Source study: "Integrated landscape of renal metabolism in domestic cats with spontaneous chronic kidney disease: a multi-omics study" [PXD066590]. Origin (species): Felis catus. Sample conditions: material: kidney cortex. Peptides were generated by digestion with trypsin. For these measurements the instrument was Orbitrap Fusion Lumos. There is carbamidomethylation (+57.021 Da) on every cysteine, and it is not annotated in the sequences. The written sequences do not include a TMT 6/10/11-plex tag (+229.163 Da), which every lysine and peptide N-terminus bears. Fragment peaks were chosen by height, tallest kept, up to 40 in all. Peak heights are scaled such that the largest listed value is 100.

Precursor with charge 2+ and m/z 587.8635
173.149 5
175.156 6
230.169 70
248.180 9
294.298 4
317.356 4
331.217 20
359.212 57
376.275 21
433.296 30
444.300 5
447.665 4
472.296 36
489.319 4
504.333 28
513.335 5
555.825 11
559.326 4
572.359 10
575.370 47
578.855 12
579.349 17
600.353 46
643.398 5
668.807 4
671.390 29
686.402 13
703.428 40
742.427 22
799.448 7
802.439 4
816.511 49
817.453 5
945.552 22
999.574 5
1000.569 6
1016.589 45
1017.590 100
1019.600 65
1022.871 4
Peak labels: 230.169 is intact tag, 331.217 is a1+, 359.212 is b1+, 376.275 is y1+, 433.296 is y2+, 444.300 is a2+, 472.296 is b2+, 504.333 is y3+, 572.359 is a3+, 575.370 is y4+, 578.855 is precursor-H2O++, 579.349 is precursor-NH3++, 600.353 is b3+, 643.398 is a4+, 671.390 is b4+, 686.402 is y5-NH3+, 703.428 is y5+, 742.427 is b5+, 799.448 is b6+, 816.511 is y6+
Proposed peptide: ELQAAGK
ID confidence: 99%
Calculated monoisotopic mass: 1173.7123 Da
Intensity explained: 64%
Cleavages seen: 6 of 6
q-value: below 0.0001
Protein: Glucose-6-phosphate isomerase (GPI, A0ABI7XMM7)
Organism: Felis catus
Observed mass: 1173.712 Da